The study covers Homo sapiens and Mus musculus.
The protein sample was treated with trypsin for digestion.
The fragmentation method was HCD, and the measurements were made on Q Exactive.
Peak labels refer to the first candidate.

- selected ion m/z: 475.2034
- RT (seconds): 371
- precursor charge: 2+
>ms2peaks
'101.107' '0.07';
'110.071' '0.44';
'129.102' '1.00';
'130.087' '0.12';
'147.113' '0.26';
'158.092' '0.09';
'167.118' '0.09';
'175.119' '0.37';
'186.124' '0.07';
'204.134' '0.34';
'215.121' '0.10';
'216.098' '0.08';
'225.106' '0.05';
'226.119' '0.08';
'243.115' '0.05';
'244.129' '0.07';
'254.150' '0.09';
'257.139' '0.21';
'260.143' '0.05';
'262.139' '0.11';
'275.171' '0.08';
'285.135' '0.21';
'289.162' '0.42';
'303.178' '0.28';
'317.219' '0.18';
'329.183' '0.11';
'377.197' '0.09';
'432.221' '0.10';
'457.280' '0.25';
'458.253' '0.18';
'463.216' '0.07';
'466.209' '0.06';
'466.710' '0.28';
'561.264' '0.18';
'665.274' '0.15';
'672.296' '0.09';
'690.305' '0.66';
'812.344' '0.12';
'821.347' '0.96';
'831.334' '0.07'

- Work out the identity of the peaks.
  147.11 y1+ +K
262.14 y2+ +D
463.22 y4+ +SN
665.27 y6+ +SD
812.34 y7+ +F
285.14 b2+ +HF
129.10 y1-H2O+
130.09 y1-NH3+
244.13 y2-H2O+
257.14 a2+
101.11 imm(K)
110.07 imm(H)

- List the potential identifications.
  HFSDSNDK 0.99
Probable second peptide in the scan: KMEEEQR, charge 2, m/z 475.22; its peaks: y1+ 175.12, b2+ 260.14, y2+ 303.18, y3+ 432.22, y4+ 561.26, y5+ 690.31, y6+ 821.35